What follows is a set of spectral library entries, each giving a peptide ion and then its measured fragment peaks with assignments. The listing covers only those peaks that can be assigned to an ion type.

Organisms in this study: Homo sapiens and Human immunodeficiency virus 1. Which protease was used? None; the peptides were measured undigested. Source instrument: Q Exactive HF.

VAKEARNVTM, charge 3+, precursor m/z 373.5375
150.058 (100.0) y1+
104.053 (64.3) imm. M
143.118 (38.7) a2+
840.505 (38.2) a8+
171.113 (29.1) b2+
84.081 (25.2) imm. K-NH3
385.219 (17.1) b7++
769.431 (15.3) b7+
251.106 (11.2) y2+
868.498 (7.8) b8+
102.055 (6.9) imm. E
84.045 (4.9) imm. E-H2O
428.250 (4.2) b4+
471.231 (3.3) int. EARN
How sure: 0.98